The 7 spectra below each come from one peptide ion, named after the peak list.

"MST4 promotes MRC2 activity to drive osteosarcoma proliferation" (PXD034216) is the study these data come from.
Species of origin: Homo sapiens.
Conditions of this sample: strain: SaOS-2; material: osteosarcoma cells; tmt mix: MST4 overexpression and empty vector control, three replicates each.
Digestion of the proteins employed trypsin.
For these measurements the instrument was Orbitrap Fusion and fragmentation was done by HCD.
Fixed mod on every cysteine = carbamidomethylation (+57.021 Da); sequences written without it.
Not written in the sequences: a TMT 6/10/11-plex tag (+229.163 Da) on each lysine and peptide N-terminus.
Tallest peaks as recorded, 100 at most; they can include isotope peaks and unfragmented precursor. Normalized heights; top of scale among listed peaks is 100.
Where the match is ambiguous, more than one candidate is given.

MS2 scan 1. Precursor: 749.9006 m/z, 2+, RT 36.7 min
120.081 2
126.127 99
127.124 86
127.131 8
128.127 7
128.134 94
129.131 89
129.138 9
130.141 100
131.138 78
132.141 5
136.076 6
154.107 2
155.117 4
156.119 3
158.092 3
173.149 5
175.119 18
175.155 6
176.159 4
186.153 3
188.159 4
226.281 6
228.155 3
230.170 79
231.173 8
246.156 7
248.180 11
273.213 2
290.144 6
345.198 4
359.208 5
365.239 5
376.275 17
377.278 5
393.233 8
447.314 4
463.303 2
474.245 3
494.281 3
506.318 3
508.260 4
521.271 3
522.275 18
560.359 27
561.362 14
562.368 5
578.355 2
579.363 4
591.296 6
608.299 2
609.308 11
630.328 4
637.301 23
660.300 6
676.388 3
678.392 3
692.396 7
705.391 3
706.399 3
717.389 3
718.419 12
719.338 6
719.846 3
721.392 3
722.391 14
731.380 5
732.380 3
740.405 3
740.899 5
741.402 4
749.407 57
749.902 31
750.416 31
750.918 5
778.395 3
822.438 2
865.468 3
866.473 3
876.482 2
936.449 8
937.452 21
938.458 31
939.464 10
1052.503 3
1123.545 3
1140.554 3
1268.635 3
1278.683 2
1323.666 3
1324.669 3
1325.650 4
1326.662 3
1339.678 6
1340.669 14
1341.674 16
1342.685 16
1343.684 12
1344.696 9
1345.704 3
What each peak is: 376.275 is y1 +K; 447.314 is y2 +A; 876.482 is y5 +NWE; 359.208 is b1 +E; 522.275 is b2 +Y; 1052.503 is b6; 1123.545 is b7 +A; 494.281 is a2; 740.899 is p-H2O²⁺; 749.902 is p²⁺; 136.076 is immonium Y; 230.170 is cleaved tag; 126.127 is reporter; 127.124 is reporter; 127.131 is reporter; 128.127 is reporter; 128.134 is reporter; 129.131 is reporter; 129.138 is reporter; 130.141 is reporter; 131.138 is reporter; 132.141 is reporter iso1; 231.173 is cleaved tag iso1; 377.278 is y1 iso1; 741.402 is p-H2O²⁺ iso1
Hits:
1. EYTNWEAK (prob. 0.90)
Calculated monoisotopic mass: 1497.7869 Da; Precursor mass error: -0.2 ppm; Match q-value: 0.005

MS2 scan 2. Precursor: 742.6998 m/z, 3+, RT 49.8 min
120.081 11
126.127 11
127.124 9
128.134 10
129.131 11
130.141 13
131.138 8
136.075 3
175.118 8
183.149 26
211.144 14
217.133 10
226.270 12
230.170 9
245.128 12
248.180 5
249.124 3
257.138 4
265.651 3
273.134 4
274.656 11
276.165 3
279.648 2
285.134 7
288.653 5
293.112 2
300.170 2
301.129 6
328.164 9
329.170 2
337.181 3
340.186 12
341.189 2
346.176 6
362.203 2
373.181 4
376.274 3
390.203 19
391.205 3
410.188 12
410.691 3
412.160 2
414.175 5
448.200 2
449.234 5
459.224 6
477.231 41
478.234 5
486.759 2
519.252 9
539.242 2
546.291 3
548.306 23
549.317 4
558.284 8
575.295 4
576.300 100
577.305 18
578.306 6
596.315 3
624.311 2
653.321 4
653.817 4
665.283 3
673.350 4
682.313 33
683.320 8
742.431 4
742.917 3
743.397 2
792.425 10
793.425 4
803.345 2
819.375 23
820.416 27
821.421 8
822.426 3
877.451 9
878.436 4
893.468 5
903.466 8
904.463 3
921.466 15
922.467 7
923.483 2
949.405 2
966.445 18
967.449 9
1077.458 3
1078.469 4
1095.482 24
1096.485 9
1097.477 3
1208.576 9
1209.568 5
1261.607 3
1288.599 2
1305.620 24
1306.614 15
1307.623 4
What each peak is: 175.118 is y1 +R; 276.165 is y2 +T; 519.252 is y4 +EN; 682.313 is y5 +Y; 819.375 is y6 +H; 410.188 is y6²⁺; 966.445 is y7 +F; 1095.482 is y8 +E; 1208.576 is y9 +I; 1305.620 is y10 +P; 653.321 is y10²⁺; 390.203 is b1 +C; 477.231 is b2 +S; 576.300 is b3 +V; 673.350 is b4 +P; 820.416 is b5 +F; 921.466 is b6 +T; 373.181 is y3-NH3; 665.283 is y5-NH3; 949.405 is y7-NH3; 1077.458 is y8-H2O; 1078.469 is y8-NH3; 539.242 is y8-H2O²⁺; 1288.599 is y10-NH3; 459.224 is b2-H2O; 558.284 is b3-H2O; 903.466 is b6-H2O; 362.203 is a1; 449.234 is a2; 548.306 is a3; 792.425 is a5; 893.468 is a6; 183.149 is internal PI-CO; 211.144 is internal PI; 217.133 is internal PF-CO; 245.128 is internal PF; 249.124 is internal FT; 257.138 is internal FH-CO; 273.134 is internal HY-CO; 285.134 is internal FH; 293.112 is internal YE; 301.129 is internal HY; 328.164 is internal PFT-H2O; 340.186 is internal PIE; 346.176 is internal PFT; 414.175 is internal EFH; 448.200 is internal FHY; 624.311 is internal PIEFH; 120.081 is immonium F; 136.075 is immonium Y; 230.170 is cleaved tag; 126.127 is reporter; 127.124 is reporter; 128.134 is reporter; 129.131 is reporter; 130.141 is reporter; 131.138 is reporter; 329.170 is internal PFT-H2O iso1; 341.189 is internal PIE iso1; 391.205 is b1 iso1; 410.691 is y6²⁺ iso1; 478.234 is b2 iso1; 577.305 is b3 iso1; 578.306 is b3 iso2; 653.817 is y10²⁺ iso1; 683.320 is y5 iso1; 793.425 is a5 iso1; 821.421 is b5 iso1; 822.426 is b5 iso2; 904.463 is b6-H2O iso1; 922.467 is b6 iso1; 967.449 is y7 iso1; 1096.485 is y8 iso1; 1306.614 is y10 iso1; 1307.623 is y10 iso2
Hits:
1. CSVPFTPIEFHYENTR (prob. 0.99)
Calculated monoisotopic mass: 2225.0778 Da; Precursor mass error: -0.1 ppm; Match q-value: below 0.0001

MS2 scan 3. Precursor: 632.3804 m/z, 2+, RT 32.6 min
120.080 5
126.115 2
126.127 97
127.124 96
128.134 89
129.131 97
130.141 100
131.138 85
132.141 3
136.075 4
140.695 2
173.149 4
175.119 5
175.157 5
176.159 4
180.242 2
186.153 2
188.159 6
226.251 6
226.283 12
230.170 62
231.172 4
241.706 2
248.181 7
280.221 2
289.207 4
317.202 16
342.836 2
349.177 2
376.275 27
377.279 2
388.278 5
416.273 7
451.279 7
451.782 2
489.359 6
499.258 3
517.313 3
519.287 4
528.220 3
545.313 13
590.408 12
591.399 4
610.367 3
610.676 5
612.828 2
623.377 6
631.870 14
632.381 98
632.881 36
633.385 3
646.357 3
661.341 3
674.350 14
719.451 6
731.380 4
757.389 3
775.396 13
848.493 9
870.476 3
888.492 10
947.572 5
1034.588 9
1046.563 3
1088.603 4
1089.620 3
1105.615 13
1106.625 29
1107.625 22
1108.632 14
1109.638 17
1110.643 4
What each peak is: 376.275 is y1 +K; 489.359 is y2 +L; 590.408 is y3 +T; 719.451 is y4 +E; 848.493 is y5 +E; 317.202 is b1 +S; 416.273 is b2 +V; 545.313 is b3 +E; 674.350 is b4 +E; 775.396 is b5 +T; 888.492 is b6 +L; 757.389 is b5-H2O; 870.476 is b6-H2O; 289.207 is a1; 388.278 is a2; 517.313 is a3; 646.357 is a4; 623.377 is p-H2O²⁺; 632.381 is p²⁺; 230.170 is cleaved tag; 126.115 is reporter; 126.127 is reporter; 127.124 is reporter; 128.134 is reporter; 129.131 is reporter; 130.141 is reporter; 131.138 is reporter; 132.141 is reporter iso1; 231.172 is cleaved tag iso1; 377.279 is y1 iso1; 632.881 is p²⁺ iso1; 633.385 is p²⁺ iso2
Hits:
1. SVEETLK (prob. 0.99)
Calculated monoisotopic mass: 1262.7488 Da; Precursor mass error: -2.0 ppm; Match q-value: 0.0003

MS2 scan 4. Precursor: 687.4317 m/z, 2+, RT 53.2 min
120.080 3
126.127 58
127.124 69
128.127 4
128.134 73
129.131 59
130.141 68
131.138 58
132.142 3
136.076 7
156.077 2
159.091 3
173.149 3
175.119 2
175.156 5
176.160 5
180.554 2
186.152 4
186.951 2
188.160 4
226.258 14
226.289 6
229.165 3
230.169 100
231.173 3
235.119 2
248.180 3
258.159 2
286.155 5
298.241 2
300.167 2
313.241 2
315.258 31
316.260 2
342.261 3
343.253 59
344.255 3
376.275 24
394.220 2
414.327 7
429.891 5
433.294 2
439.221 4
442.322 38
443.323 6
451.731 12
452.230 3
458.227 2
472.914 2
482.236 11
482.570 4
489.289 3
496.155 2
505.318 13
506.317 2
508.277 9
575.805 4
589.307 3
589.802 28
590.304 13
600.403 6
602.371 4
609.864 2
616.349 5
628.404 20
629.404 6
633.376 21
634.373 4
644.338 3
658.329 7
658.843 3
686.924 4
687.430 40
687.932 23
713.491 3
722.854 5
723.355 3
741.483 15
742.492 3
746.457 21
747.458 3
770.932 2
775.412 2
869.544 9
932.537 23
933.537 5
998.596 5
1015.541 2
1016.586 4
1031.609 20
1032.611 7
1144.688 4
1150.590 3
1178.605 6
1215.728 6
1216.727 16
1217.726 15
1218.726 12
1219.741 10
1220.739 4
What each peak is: 376.275 is y1 +K; 505.318 is y2 +E; 633.376 is y3 +Q; 746.457 is y4 +L; 932.537 is y5 +W; 1031.609 is y6 +V; 343.253 is b1 +I; 442.322 is b2 +V; 628.404 is b3 +W; 741.483 is b4 +L; 869.544 is b5 +Q; 998.596 is b6 +E; 616.349 is y3-NH3; 315.258 is a1; 414.327 is a2; 600.403 is a3; 713.491 is a4; 687.430 is p²⁺; 258.159 is internal VW-CO; 286.155 is internal VW; 159.091 is immonium W; 230.169 is cleaved tag; 126.127 is reporter; 127.124 is reporter; 128.127 is reporter; 128.134 is reporter; 129.131 is reporter; 130.141 is reporter; 131.138 is reporter; 132.142 is reporter iso1; 231.173 is cleaved tag iso1; 316.260 is a1 iso1; 344.255 is b1 iso1; 443.323 is b2 iso1; 506.317 is y2 iso1; 629.404 is b3 iso1; 687.932 is p²⁺ iso1; 742.492 is b4 iso1; 747.458 is y4 iso1; 933.537 is y5 iso1; 1032.611 is y6 iso1
Hits:
1. IVWLQEK (prob. 0.99)
Calculated monoisotopic mass: 1372.8484 Da; Precursor mass error: +0.3 ppm; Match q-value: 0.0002

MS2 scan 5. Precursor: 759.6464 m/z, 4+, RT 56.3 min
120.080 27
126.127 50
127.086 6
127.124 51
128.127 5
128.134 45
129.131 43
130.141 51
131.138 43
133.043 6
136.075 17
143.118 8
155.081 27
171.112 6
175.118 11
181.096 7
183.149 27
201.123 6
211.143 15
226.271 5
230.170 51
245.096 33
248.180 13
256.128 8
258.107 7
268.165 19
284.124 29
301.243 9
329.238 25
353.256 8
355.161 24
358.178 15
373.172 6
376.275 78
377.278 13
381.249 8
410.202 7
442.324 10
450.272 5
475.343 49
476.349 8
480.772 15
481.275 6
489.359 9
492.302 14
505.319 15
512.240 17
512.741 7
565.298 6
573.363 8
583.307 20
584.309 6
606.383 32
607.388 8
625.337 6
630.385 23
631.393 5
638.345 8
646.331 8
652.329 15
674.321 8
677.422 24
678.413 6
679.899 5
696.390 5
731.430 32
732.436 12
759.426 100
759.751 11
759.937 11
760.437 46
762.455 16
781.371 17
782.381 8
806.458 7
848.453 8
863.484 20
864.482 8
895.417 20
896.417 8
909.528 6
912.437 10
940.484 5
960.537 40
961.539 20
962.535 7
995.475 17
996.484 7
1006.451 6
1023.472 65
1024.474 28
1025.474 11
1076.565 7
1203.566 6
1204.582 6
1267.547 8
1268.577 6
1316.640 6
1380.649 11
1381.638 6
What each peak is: 376.275 is y1 +K; 475.343 is y2 +V; 606.383 is y3 +M; 677.422 is y4 +A; 806.458 is y5 +E; 863.484 is y6 +G; 960.537 is y7 +P; 480.772 is y7²⁺; 638.345 is y10²⁺ +SDI; 329.238 is b1 +V; 492.302 is b2 +Y; 652.329 is b3 +C; 781.371 is b4 +E; 895.417 is b5 +N; 1023.472 is b6 +Q; 1267.547 is b8 +PM[Oxidation]; 1380.649 is b9 +L; 1006.451 is b6-NH3; 1203.566 is b8-CH4SO; 1316.640 is b9-CH4SO; 301.243 is a1; 995.475 is a6; 258.107 is internal GEA; 268.165 is internal PIG; 284.124 is internal PGE; 355.161 is internal PGEA; 358.178 is internal PM[Oxidation]L; 373.172 is internal GLSD; 381.249 is internal LPIG; 583.307 is internal PIGLSD; 625.337 is internal PM[Oxidation]LPIG; 133.043 is immonium C(cam); 136.075 is immonium Y; 230.170 is cleaved tag; 126.127 is reporter; 127.124 is reporter; 128.127 is reporter; 128.134 is reporter; 129.131 is reporter; 130.141 is reporter; 131.138 is reporter; 377.278 is y1 iso1; 476.349 is y2 iso1; 481.275 is y7²⁺ iso1; 584.309 is internal PIGLSD iso1; 607.388 is y3 iso1; 864.482 is y6 iso1; 896.417 is b5 iso1; 961.539 is y7 iso1; 962.535 is y7 iso2; 996.484 is a6 iso1; 1024.474 is b6 iso1; 1025.474 is b6 iso2
Hits:
1. VYCENQPM[Oxidation]LPIGLSDIPGEAMVK (prob. 0.99)
Calculated monoisotopic mass: 3034.5583 Da; Precursor mass error: -0.6 ppm; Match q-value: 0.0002

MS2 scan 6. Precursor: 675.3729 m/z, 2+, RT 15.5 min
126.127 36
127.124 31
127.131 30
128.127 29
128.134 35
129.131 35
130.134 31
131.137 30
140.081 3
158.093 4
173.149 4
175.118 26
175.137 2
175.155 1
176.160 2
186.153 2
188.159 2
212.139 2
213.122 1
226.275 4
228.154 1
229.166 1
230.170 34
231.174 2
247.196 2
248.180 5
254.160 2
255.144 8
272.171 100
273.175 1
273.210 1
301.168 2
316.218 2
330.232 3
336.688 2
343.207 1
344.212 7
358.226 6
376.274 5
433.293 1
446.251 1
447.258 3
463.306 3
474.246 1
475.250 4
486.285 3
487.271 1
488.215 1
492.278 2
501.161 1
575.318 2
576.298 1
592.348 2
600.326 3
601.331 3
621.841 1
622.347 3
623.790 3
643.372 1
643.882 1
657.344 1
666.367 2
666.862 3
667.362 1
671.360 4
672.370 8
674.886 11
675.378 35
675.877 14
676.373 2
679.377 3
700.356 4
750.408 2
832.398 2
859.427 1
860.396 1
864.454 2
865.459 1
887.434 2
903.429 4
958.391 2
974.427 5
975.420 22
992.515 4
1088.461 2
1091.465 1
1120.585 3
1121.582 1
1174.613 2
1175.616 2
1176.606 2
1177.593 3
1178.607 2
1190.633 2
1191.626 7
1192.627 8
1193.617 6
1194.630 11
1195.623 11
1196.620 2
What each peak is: 376.274 is y1 +K; 463.306 is y2 +S; 592.348 is y3 +E; 679.377 is y4 +S; 750.408 is y5 +A; 864.454 is y6 +N; 992.515 is y7 +Q; 358.226 is b1 +Q; 486.285 is b2 +Q; 600.326 is b3 +N; 671.360 is b4 +A; 887.434 is b6 +SE; 575.318 is y3-NH3; 330.232 is a1; 643.372 is a4; 666.367 is p-H2O²⁺; 666.862 is p-NH3²⁺; 230.170 is cleaved tag; 126.127 is reporter; 127.124 is reporter; 127.131 is reporter; 128.127 is reporter; 128.134 is reporter; 129.131 is reporter; 130.134 is reporter; 131.137 is reporter; 231.174 is cleaved tag iso1; 667.362 is p-NH3²⁺ iso1; 865.459 is y6 iso1
Hits:
1. QQNASESK (prob. 0.90)
Calculated monoisotopic mass: 1348.7352 Da; Precursor mass error: -3.0 ppm; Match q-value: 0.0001

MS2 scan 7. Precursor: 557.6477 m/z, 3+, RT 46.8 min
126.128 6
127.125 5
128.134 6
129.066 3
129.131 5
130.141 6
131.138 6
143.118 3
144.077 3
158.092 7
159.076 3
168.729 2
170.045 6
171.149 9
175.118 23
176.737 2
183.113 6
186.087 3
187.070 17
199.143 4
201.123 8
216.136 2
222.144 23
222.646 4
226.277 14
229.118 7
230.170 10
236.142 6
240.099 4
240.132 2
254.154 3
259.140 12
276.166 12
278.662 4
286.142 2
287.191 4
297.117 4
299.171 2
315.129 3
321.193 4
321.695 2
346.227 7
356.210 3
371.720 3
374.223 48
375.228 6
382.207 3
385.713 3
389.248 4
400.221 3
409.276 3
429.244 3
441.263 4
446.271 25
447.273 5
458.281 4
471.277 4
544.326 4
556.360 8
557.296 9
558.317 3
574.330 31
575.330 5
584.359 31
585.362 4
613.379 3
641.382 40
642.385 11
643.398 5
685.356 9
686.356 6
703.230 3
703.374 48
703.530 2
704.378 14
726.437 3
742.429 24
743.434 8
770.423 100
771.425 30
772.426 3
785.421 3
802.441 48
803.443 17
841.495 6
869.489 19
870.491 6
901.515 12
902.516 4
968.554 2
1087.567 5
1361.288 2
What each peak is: 175.118 is y1 +R; 276.166 is y2 +T; 389.248 is y3 +I; 446.271 is y4 +G; 574.330 is y5 +Q; 703.374 is y6 +E; 802.441 is y7 +V; 901.515 is y8 +V; 1087.567 is y10 +GE; 287.191 is b1 +G; 374.223 is b2 +S; 471.277 is b3 +P; 584.359 is b4 +L; 641.382 is b5 +G; 770.423 is b6 +E; 869.489 is b7 +V; 968.554 is b8 +V; 158.092 is y1-NH3; 259.140 is y2-NH3; 429.244 is y4-NH3; 278.662 is y5-H2O²⁺; 685.356 is y6-H2O; 785.421 is y7-NH3; 356.210 is b2-H2O; 346.227 is a2; 742.429 is a6; 841.495 is a7; 159.076 is internal GE-CO; 171.149 is internal VV-CO; 186.087 is internal QG; 187.070 is internal GE; 199.143 is internal VV; 201.123 is internal EV-CO; 229.118 is internal EV; 297.117 is internal EQG-H2O; 299.171 is internal QGI; 315.129 is internal EQG; 400.221 is internal QGIT; 230.170 is cleaved tag; 126.128 is reporter; 127.125 is reporter; 128.134 is reporter; 129.131 is reporter; 130.141 is reporter; 131.138 is reporter; 375.228 is b2 iso1; 447.273 is y4 iso1; 575.330 is y5 iso1; 585.362 is b4 iso1; 642.385 is b5 iso1; 686.356 is y6-H2O iso1; 704.378 is y6 iso1; 743.434 is a6 iso1; 771.425 is b6 iso1; 772.426 is b6 iso2; 803.443 is y7 iso1; 870.491 is b7 iso1; 902.516 is y8 iso1
Hits:
1. GSPLGEVVEQGITR (prob. 0.99)
Calculated monoisotopic mass: 1669.9202 Da; Precursor mass error: +0.6 ppm; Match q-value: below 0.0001